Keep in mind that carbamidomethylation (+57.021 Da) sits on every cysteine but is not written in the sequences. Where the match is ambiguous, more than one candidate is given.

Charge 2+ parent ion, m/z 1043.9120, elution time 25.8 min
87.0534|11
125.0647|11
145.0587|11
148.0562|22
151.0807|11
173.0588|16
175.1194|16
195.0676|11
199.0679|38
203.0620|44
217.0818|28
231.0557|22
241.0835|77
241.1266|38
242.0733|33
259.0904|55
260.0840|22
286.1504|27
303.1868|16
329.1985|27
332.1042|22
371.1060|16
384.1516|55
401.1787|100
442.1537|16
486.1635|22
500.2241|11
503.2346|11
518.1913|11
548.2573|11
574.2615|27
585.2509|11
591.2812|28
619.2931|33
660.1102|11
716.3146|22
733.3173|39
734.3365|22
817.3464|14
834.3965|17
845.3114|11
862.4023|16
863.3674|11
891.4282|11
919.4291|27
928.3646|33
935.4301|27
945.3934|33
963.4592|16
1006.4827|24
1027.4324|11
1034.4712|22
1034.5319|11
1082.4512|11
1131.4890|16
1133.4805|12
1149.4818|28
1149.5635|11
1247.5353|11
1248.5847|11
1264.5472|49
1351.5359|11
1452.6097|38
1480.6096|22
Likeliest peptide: REDFANETADDSEAGDSEE
P(correct): 0.99
Precursor mass error: +10.1 ppm
Share of listed intensity explained: 45%
Bonds covered: 13 of 18
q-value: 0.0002
Precursor neutral mass: 2085.809 Da
Residues the ladder does not order: R1-E2, A14-E18
Assignments: 148.0562 [y1]; 286.1504 [b2]; 401.1787 [b3]; 548.2573 [b4]; 619.2931 [b5]; 733.3173 [b6]; 862.4023 [b7]; 963.4592 [b8]; 1034.4712 [b9]; 1149.4818 [b10]; 1264.5472 [b11]; 1351.5359 [b12]; 1480.6096 [b13]; 259.0904 [y2-H2O]; 518.1913 [y5-H2O]; 384.1516 [b3-NH3]; 716.3146 [b6-NH3]; 845.3114 [b7-NH3]; 945.3934 [b8-H2O]; 1131.4890 [b10-H2O]; 1247.5353 [b11-NH3]; 935.4301 [a8]; 1452.6097 [a13]; 87.0534 [imm. N]

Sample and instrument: Cleavage enzyme: trypsin.